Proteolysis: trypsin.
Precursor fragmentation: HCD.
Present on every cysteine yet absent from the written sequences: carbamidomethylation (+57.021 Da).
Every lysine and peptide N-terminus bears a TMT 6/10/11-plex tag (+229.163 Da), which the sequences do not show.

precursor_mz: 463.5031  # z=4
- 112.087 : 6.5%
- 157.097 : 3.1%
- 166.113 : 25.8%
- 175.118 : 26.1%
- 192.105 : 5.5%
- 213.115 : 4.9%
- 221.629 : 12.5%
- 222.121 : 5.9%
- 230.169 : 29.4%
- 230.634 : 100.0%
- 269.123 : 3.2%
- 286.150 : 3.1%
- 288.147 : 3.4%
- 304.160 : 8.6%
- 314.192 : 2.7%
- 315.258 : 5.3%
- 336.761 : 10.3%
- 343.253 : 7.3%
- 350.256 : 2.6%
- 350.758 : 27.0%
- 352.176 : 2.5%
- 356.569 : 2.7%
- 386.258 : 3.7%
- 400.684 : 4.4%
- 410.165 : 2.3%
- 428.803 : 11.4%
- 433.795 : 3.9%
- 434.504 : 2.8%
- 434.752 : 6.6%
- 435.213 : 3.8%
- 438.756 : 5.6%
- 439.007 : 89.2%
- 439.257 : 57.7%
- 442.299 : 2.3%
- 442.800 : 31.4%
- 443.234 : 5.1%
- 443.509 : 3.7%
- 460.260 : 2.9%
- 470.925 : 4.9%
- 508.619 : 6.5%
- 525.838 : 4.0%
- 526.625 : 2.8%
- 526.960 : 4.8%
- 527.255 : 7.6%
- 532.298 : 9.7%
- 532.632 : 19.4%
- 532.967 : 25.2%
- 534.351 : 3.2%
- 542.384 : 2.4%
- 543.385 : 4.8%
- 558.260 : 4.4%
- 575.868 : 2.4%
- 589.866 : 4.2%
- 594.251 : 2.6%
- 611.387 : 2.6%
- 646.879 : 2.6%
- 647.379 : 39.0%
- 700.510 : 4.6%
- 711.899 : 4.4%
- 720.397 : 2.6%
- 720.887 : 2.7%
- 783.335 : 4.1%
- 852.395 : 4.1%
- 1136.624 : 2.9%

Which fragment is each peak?
  175.118 y1 +R
  166.113 y2(2+) +R
  460.260 y3 +E
  230.634 y3(2+)
  288.147 y4(2+) +D
  352.176 y5(2+) +Q
  343.253 b1 +L
  700.510 b2 +K
  350.758 b2(2+)
  442.800 b4(2+) +PS
  314.192 y2-17
  443.234 y3-17
  221.629 y3-18(2+)
  222.121 y3-17(2+)
  558.260 y4-17
  435.213 y7-98(2+)
  527.255 y9-98(2+)
  433.795 b4-18(2+)
  525.838 b6-98(2+)
  589.866 b7-98(2+)
  647.379 b8-98(2+)
  711.899 b9-98(2+)
  315.258 a1
  439.007 p-98(4+)
  286.150 internal-ER
  112.087 imm(R-17)
  230.169 cleaved tag
  439.257 p-98(4+) isotope

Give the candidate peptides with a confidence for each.
LKPSPS[Phospho]QDERR
Assignment confidence: 90%
Alternatives: LKPS[Phospho]PSQDERR, probability 10%
The site of the modification is ambiguous.

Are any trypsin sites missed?
Uncut after R10; total 1.

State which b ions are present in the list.
b1, b2 and b4.

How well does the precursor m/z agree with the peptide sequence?
Calculated m/z 463.5027 implies an error of +0.9 ppm.